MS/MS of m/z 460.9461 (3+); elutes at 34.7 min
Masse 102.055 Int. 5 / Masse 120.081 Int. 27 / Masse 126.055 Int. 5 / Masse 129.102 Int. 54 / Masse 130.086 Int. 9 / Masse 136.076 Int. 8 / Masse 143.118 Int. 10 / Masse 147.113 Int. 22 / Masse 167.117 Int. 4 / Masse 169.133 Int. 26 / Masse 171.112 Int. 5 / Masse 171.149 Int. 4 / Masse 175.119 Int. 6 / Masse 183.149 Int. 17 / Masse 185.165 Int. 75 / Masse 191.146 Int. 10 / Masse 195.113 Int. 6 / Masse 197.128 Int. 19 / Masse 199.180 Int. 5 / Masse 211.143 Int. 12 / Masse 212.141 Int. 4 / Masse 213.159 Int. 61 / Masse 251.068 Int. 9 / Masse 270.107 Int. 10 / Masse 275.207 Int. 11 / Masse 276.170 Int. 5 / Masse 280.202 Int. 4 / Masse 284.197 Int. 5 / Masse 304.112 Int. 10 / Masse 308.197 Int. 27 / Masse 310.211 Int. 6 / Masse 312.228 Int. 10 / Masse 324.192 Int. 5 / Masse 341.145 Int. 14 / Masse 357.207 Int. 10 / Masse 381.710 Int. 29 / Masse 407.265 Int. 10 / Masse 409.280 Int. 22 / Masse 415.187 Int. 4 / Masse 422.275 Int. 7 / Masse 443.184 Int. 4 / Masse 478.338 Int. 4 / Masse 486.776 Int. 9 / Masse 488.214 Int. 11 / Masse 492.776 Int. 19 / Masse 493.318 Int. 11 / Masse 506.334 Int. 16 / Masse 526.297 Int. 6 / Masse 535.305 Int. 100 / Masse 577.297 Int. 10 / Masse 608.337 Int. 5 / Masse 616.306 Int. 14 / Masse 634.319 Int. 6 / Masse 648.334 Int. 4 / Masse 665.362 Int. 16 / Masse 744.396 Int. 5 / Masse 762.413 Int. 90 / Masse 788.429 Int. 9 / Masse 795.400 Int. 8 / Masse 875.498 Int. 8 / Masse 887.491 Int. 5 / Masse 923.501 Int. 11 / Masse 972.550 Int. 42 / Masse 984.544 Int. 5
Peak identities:
immonium F: 120.081
y1-18: 129.102
y1-17: 130.086
y1: 147.113
int PP-28: 167.117
int VP-28: 169.133
int PL-28: 183.149
a2: 185.165
int PP: 195.113
int VP: 197.128
int PL: 211.143
b2: 213.159
int PGD: 270.107
y2: 275.207
int FK: 276.170
int PPL: 308.197
b3: 312.228
int PGDA: 341.145
y10(3+): 357.207
y7(2+): 381.710
int VPPL: 407.265
b4: 409.280
y3: 422.275
a5: 478.338
y9(2+): 486.776
int PGDAF: 488.214
y4: 493.318
b5: 506.334
y10-18(2+): 526.297
y10(2+): 535.305
int PPLPGD: 577.297
y5: 608.337
int PGDAFK: 616.306
y6-17: 648.334
y6: 665.362
y7-18: 744.396
y7: 762.413
y8: 875.498
y9: 972.550
Peptide call: IVVPPLPGDAFKK
Chance of being right: 99%
Other contenders: none
Modified residues: none | Mass error: -0.9 ppm | Matched intensity: 83% | Cleavages seen: 11 of 12 | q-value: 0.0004 | Precursor neutral mass: 1379.816 Da | Order not shown by the fragments: I1-V2

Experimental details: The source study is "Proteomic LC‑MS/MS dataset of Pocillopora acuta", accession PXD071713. The origin of the sample is Pocillopora acuta. Sample details: material: whole larvae (pool of 10); time: planula larva. The proteins underwent trypsin digestion. Precursors were fragmented using HCD; instrument: Q Exactive HF.